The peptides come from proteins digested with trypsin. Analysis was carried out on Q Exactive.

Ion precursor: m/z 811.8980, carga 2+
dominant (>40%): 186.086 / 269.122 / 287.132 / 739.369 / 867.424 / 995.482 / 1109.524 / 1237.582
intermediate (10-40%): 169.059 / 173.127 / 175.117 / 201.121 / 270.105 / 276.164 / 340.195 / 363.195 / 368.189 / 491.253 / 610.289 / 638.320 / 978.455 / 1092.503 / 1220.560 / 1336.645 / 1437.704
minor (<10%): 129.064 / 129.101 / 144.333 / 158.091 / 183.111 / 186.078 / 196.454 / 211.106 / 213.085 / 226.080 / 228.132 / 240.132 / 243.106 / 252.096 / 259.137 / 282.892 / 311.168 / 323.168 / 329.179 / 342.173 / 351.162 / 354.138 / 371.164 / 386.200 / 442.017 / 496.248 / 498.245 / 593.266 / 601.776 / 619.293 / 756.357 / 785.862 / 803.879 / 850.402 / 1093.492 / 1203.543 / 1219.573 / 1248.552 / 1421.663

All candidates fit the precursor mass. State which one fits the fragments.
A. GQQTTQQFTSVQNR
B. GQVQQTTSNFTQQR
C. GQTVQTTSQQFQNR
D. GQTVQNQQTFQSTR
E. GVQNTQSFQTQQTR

Best fit: D

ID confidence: 99%
Peak labels: a2 at 158.091 | b2-NH3 at 169.059 | int TV-CO at 173.127 | y1 at 175.117 | int TV-H2O at 183.111 | b2 at 186.086 | int TV at 201.121 | int VQ at 228.132 | int QN at 243.106 | a3 at 259.137 | b3-H2O at 269.122 | b3-NH3 at 270.105 | y2 at 276.164 | b3 at 287.132 | int QTV-H2O at 311.168 | int QTV at 329.179 | int VQN at 342.173 | y3 at 363.195 | b4-H2O at 368.189 | int QNQ at 371.164 | b4 at 386.200 | y4 at 491.253 | b5-H2O at 496.248 | y8^2+ at 498.245 | b6-H2O at 610.289 | y10^2+ at 619.293 | y5 at 638.320 | y6 at 739.369 | b7 at 756.357 | y7-NH3 at 850.402 | y7 at 867.424 | y8-NH3 at 978.455 | y8 at 995.482 | y9-NH3 at 1092.503 | y9 at 1109.524 | y10-H2O at 1219.573 | y10-NH3 at 1220.560 | y10 at 1237.582 | y11 at 1336.645 | y12 at 1437.704